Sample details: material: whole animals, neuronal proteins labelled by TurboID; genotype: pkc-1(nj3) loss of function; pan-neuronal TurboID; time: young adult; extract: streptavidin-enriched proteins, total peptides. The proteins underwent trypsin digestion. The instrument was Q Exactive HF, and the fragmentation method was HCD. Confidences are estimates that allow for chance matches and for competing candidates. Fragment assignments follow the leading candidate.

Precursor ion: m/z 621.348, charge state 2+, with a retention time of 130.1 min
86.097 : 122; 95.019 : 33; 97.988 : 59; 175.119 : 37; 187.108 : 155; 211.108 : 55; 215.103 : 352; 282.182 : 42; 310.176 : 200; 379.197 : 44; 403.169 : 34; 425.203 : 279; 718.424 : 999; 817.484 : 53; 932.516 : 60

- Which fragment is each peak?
  y(1) = 175.12 | y(6) = 718.42 | y(7) = 817.48 | y(8) = 932.52 | b(2) = 211.11 | b(3) = 310.18 | b(4) = 425.20 | a(3) = 282.18 | int(VD-CO) = 187.11 | int(VD) = 215.10 | imm L/I = 86.10

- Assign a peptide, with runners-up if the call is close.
    [Gln->pyro-Glu]-QVVDVPSFIVR (firm)